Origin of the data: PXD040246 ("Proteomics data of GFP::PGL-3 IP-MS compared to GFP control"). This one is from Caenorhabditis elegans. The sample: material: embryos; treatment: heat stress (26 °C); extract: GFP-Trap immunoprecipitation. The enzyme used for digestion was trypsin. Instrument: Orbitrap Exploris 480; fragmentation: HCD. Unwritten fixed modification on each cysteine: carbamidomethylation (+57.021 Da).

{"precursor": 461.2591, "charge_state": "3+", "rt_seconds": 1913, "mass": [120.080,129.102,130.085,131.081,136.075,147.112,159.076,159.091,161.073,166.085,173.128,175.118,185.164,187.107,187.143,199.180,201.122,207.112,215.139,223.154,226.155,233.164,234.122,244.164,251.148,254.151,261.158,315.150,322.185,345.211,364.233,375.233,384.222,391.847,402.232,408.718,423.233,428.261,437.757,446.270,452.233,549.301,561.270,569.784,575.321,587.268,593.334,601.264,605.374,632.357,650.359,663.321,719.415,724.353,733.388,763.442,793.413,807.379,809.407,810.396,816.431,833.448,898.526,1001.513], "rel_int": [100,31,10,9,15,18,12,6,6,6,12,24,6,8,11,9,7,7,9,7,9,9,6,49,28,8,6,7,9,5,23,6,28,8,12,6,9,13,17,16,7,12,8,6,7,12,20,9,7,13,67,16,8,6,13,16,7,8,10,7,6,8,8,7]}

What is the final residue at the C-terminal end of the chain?
Lysine, K.

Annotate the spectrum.
  147.11 y(1) +K
  244.16 y(2) +P
  345.21 y(3) +T
  402.23 y(4) +G
  549.30 y(5) +F
  364.23 b(3) +ILH
  605.37 b(5) +LQ
  719.42 b(6) +N
  129.10 y(1)-H2O
  130.09 y(1)-NH3
  226.16 y(2)-H2O
  384.22 y(4)-H2O
  569.78 y(10)-NH3++
  816.43 b(7)-NH3
  408.72 b(7)-NH3++
  199.18 a(2)
  120.08 immonium F

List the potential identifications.
ILHLQNNFGTPK - very high

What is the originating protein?
Telomere length regulation protein clk-2 (clk-2, Q95YE9), residues 586 to 597.

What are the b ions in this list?
b3, b5 and b6.